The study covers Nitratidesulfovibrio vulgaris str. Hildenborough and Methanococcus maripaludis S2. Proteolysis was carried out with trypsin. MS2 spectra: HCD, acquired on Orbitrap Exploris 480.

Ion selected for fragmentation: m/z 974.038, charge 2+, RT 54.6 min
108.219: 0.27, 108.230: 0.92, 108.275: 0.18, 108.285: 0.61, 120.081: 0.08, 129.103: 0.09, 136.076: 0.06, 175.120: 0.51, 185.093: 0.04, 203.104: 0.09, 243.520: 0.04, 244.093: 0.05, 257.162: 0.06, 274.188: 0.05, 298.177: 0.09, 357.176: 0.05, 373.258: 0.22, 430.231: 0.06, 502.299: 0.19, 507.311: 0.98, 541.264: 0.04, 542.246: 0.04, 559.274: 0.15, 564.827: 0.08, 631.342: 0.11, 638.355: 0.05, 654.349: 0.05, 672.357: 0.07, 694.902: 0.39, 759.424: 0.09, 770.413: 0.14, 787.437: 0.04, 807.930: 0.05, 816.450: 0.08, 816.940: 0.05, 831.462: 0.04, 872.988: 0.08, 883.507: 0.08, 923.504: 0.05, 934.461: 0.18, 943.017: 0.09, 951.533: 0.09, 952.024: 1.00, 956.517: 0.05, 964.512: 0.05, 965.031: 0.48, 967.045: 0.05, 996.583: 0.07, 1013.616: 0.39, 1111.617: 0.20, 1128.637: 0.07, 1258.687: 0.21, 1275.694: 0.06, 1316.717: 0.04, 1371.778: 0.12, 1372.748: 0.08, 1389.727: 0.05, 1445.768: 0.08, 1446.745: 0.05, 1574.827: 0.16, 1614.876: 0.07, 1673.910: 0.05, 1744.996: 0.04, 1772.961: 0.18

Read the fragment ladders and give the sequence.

The precursor ion at m/z 974.038 carries charge 2+, so its neutral mass is 1946.061 Da.

The y ladder begins at 19.018 (water plus a proton) and is read from the C-terminus:
y1 175.120: +156.102 = R
y2 274.188: +99.068 = V
y3 373.258: +99.070 = V
y4 502.299: +129.041 = E
y5 631.342: +129.043 = E
y6 787.437: +156.095 = R
y8 1013.616: +226.179 = possibly L/I + L/I
y9 1128.637: +115.021 = D
y10 1275.694: +147.057 = F
Interval from the last y ion to the full peptide (MH+): 671.37 = an unresolved gap

Here is the b series, read from the N-terminus and starting from a proton (1.007):
b2 203.104: +202.097 = possibly A + M, or C + V, or T + T
b4 430.231: +227.127 = possibly A + R, or L/I + N, or Q + V
b5 559.274: +129.043 = E
b6 672.357: +113.083 = L/I
b8 934.461: +262.104 = possibly D + F
b ion 1316.717: +382.256 = an unresolved gap
b ion 1445.768: +129.051 = E
b ion 1574.827: +129.059 = E
b ion 1772.961: +198.134 = possibly V + V
From the last b ion to the whole peptide (MH+, less water): 156.10 = R

Partial sequence: [202.097][227.127]ELFD[226.179]REEVVR. L = Leu or Ile.

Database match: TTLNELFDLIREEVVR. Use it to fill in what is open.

Gap 202.097 -> TT (202.095)
Gap 227.127 -> LN (227.127)
Gap 226.179 -> LI (226.168)
Peptide mass: 1946.047 Da (calculated).

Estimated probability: 0.99
Matched peaks: 175.12 y1 | 274.19 y2 | 373.26 y3 | 502.30 y4 | 631.34 y5 | 787.44 y6 | 1013.62 y8 | 507.31 y8^2+ | 1128.64 y9 | 564.83 y9^2+ | 1275.69 y10 | 638.36 y10^2+ | 694.90 y11^2+ | 759.42 y12^2+ | 816.45 y13^2+ | 872.99 y14^2+ | 923.50 y15^2+ | 203.10 b2 | 430.23 b4 | 559.27 b5 | 672.36 b6 | 934.46 b8 | 1316.72 b11 | 1445.77 b12 | 1574.83 b13 | 1772.96 b15 | 257.16 y2-NH3 | 770.41 y6-NH3 | 883.51 y7-NH3 | 996.58 y8-NH3 | 1111.62 y9-NH3 | 1258.69 y10-NH3 | 1371.78 y11-NH3 | 1614.88 y13-NH3 | 807.93 y13-NH3^2+ | 185.09 b2-H2O | 298.18 b3-H2O | 541.26 b5-H2O | 542.25 b5-NH3 | 654.35 b6-H2O | 965.03 prec-H2O^2+ | 244.09 int. NE | 357.18 int. LNE | 120.08 Imm-F